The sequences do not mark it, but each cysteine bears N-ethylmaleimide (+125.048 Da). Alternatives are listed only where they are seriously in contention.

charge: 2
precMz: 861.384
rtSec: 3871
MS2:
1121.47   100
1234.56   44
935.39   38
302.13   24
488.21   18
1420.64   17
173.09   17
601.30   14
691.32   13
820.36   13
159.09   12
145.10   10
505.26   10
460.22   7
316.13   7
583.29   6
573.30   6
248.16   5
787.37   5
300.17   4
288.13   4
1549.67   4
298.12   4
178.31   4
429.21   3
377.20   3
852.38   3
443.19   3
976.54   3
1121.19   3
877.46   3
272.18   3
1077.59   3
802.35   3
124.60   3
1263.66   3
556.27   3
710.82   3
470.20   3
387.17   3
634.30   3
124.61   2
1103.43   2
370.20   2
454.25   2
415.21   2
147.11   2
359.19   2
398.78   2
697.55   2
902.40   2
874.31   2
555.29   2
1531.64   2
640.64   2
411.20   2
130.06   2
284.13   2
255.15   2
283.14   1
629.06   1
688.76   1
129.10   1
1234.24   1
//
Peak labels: y1-H2O = 129.10 | a2 = 145.10 | y1 = 147.11 | W immonium = 159.09 | b2 = 173.09 | y2 = 248.16 | int WL-CO = 272.18 | b3-H2O = 284.13 | int EW-CO = 288.13 | int EW-H2O = 298.12 | int WL = 300.17 | b3 = 302.13 | int EW = 316.13 | y3-H2O = 359.19 | y3 = 377.20 | int AEW = 387.17 | int EWL-H2O = 411.20 | int EWL = 429.21 | a4 = 460.22 | b4-H2O = 470.20 | b4 = 488.21 | y5 = 505.26 | a5 = 573.30 | b5-H2O = 583.29 | b5 = 601.30 | y6 = 634.30 | y7 = 691.32 | y12^2+ = 710.82 | b6 = 787.37 | y8-H2O = 802.35 | y8 = 820.36 | parent-H2O^2+ = 852.38 | b7 = 902.40 | y9 = 935.39 | y10 = 1121.47 | y11 = 1234.56 | y12 = 1420.64 | y13-H2O = 1531.64 | y13 = 1549.67
Assignment: TAEWLWDEGEGAETK (near certain, 99%)
PTMs: none | Elemental formula: C76H108N18O28 | Calculated mass: 1720.7580 Da | Matched intensity: 88% | Cleavages seen: 12 of 14 | Precursor neutral mass: 1720.753 Da | Order not fixed by the main ion series: T1-A2, G11-A12

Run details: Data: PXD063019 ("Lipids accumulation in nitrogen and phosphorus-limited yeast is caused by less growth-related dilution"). The study's record names Yarrowia lipolytica and Rhodotorula toruloides. Protease for the digest: trypsin. Fragmentation = HCD.